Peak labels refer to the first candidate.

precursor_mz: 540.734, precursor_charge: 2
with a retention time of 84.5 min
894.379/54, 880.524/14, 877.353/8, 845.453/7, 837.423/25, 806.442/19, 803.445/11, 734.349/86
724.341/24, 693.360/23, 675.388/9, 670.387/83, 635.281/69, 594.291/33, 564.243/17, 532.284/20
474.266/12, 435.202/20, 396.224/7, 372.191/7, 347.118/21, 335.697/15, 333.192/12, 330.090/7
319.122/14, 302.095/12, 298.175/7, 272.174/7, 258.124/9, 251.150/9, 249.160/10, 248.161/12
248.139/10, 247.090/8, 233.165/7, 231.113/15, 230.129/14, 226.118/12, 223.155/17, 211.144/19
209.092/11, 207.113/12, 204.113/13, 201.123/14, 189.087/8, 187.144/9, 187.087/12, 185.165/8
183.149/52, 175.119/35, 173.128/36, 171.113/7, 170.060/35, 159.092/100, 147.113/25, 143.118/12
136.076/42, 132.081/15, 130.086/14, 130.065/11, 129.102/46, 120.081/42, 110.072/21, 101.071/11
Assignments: 175.119 -> y1 +R | 435.202 -> y3 +ME | 564.243 -> y4 +E | 635.281 -> y5 +A | 734.349 -> y6 +V | 894.379 -> y7 +C(+57.02) | 347.118 -> b2 +WC(+57.02) | 877.353 -> y7-NH3 | 319.122 -> a2 | 159.092 -> imm W
Likeliest peptide: WC(+57.02)VAEMER (prob. 99%)
Monoisotopic mass: 1079.4528 Da | Share of listed intensity explained: 31% | Backbone bonds with an ion: 6 of 7 | Neutral mass: 1079.453 Da | Order taken from the database: M6-E7

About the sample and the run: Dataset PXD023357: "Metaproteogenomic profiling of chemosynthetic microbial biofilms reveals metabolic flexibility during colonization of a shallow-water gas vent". Metaproteogenomic study of filamentous chemosynthetic microbial biofilms at a shallow-water CO2/H2S gas vent, comparing a young biofilm (grown 4 days on glass slides) with an established filament community on rocks. One sample of each stage was analysed by label-free metaproteomics, with metagenomes used for protein identification. Recorded for this sample: organism: microbial mat metagenome (Epsilon- and Gammaproteobacteria); material: filamentous microbial biofilm; setting: shallow-water marine gas vent, about 3 m depth; extract: total protein, Laemmli buffer and urea, in-gel trypsin digest; method: label-free nanoLC-MS/MS, C18, Q Exactive HF, data-dependent acquisition. Proteolysis was carried out with trypsin.